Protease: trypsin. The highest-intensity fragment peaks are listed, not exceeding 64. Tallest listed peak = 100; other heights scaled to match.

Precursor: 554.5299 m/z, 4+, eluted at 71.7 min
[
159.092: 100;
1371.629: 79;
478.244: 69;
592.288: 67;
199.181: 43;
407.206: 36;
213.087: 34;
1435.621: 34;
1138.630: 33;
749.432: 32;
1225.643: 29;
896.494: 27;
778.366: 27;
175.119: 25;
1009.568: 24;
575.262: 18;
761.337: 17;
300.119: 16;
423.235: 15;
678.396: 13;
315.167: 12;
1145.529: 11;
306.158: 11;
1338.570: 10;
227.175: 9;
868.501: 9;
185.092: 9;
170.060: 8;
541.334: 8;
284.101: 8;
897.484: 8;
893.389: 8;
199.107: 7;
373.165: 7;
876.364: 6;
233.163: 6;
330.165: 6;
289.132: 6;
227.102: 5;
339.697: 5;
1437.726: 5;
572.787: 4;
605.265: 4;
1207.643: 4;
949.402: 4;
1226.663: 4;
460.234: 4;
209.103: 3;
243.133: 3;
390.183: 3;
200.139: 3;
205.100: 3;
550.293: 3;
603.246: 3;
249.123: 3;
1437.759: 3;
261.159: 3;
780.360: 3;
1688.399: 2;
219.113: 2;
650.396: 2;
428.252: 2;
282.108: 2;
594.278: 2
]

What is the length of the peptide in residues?
Residues: 19.

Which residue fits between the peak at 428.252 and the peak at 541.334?
The spacing of 113.082 matches leucine or isoleucine (L/I), whose residue mass is 113.084.

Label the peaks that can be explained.
159.092: imm(W) | 478.244: y4 | 592.288: y5 | 199.181: IL-CO internal | 407.206: y3 | 213.087: PD internal | 1138.630: b10 | 749.432: b7 | 1225.643: b11 | 896.494: b8 | 778.366: y6 | 175.119: y1 | 1009.568: b9 | 575.262: y5-NH3 | 761.337: y6-NH3 | 300.119: SPD internal | 678.396: b6 | 315.167: b3 | 306.158: y2 | 227.175: IL internal | 868.501: a8 | 185.092: SP internal | 541.334: b5 | 893.389: y7 | 876.364: y7-NH3 | 233.163: FL-CO internal | 330.165: LES internal | 289.132: y2-NH3 | 339.697: b6^2+ | 1437.726: b13 | 1207.643: b11-H2O | 460.234: y4-H2O | 209.103: HA internal | 243.133: LE internal | 390.183: y3-NH3 | 200.139: b2 | 261.159: FL internal | 219.113: AF internal | 650.396: a6 | 428.252: b4 | 282.108: SPD-H2O internal

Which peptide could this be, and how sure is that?
1. KADILHAFLESPDWNATMR	99%

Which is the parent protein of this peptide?
Sorting nexin-4 (SMACR_02936, A0A8S8ZZN3), residues 177 to 195.

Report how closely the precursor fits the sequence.
Against the calculated m/z of 554.5296, the error is +0.6 ppm.